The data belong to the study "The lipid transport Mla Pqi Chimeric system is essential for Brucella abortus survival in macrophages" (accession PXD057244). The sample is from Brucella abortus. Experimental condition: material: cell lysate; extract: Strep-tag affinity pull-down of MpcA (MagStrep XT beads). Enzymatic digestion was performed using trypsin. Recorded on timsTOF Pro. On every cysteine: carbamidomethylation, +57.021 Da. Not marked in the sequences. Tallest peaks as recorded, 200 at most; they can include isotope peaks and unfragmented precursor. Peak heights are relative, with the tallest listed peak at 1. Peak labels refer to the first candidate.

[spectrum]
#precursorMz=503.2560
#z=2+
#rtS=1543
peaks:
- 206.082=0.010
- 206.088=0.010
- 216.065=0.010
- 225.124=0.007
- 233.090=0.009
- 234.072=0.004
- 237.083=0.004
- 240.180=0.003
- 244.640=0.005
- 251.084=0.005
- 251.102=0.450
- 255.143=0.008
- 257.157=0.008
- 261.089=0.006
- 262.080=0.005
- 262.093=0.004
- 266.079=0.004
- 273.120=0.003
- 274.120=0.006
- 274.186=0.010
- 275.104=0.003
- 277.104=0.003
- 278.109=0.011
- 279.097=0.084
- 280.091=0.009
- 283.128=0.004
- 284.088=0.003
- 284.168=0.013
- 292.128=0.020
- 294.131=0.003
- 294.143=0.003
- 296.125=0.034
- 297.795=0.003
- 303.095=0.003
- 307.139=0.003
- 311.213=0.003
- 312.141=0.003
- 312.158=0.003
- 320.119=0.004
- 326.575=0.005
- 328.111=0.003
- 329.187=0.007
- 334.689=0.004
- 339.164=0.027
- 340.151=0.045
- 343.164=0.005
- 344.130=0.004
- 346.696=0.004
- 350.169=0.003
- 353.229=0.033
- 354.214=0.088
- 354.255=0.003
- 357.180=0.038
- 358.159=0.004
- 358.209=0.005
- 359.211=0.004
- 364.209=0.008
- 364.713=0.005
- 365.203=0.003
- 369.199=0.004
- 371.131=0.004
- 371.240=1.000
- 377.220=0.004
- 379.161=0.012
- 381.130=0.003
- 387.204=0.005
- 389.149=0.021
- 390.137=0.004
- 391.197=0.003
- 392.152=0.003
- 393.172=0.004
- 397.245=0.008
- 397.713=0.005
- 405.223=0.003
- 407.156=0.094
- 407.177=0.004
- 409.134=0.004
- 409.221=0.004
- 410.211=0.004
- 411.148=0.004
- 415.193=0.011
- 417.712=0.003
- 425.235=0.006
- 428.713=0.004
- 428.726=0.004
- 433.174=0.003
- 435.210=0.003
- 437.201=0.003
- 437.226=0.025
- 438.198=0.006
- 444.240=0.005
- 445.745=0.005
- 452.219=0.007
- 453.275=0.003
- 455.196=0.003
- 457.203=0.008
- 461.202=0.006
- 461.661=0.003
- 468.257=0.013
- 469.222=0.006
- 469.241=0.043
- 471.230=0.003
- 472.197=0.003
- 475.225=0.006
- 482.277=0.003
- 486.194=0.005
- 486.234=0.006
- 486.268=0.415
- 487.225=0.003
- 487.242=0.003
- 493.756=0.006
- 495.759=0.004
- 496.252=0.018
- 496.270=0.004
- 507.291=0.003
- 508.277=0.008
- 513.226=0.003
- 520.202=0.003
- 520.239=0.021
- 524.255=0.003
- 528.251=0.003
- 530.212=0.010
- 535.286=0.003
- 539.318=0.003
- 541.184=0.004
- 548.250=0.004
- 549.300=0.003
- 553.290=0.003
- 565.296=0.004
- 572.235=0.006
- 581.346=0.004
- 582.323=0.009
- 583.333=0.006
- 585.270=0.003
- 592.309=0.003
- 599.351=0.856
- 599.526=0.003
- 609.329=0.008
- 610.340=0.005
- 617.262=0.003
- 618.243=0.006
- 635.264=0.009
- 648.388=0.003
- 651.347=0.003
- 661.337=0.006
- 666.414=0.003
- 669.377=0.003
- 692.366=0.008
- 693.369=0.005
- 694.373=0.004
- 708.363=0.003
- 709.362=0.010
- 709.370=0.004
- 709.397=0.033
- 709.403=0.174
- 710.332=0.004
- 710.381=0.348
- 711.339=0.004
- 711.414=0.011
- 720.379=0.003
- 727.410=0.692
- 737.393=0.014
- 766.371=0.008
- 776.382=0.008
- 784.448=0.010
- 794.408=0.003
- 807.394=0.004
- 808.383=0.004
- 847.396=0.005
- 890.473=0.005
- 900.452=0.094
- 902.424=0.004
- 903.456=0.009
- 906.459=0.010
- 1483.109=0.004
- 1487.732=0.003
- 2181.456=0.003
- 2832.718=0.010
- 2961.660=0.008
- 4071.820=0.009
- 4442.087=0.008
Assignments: y2 +VR = 274.186 | y3 +P = 371.240 | y4 +D = 486.268 | y5 +L = 599.351 | y6 +Q = 727.410 | y6^2 = 364.209 | y7 +Y = 890.473 | y7^2 = 445.745 | b2 +DY = 279.097 | b3 +Q = 407.156 | b4 +L = 520.239 | b5 +D = 635.264 | y2-NH3 = 257.157 | y3-H2O = 353.229 | y3-NH3 = 354.214 | y4-H2O = 468.257 | y4-NH3 = 469.241 | y5-H2O = 581.346 | y5-NH3 = 582.323 | y6-H2O = 709.397 | y6-NH3 = 710.381 | y7-NH3^2 = 437.226 | b2-H2O = 261.089 | b3-H2O = 389.149 | b5-H2O = 617.262 | b5-NH3 = 618.243 | a2 = 251.102 | a3 = 379.161 | internal-YQ = 292.128 | internal-DPV = 312.158 | internal-QLD = 357.180 | y6^2+i = 364.713
Best candidate: DYQLDPVR
P(correct): 99%
Alternatives: n/a
Formula: C44H68N12O15
Theoretical neutral mass: 1004.4927 Da
Bonds covered: 6 of 7
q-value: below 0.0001
Protein match: Large ribosomal subunit protein bL25 (rplY, Q57BY2)
Organism: Brucella abortus
Precursor neutral mass: 1004.497 Da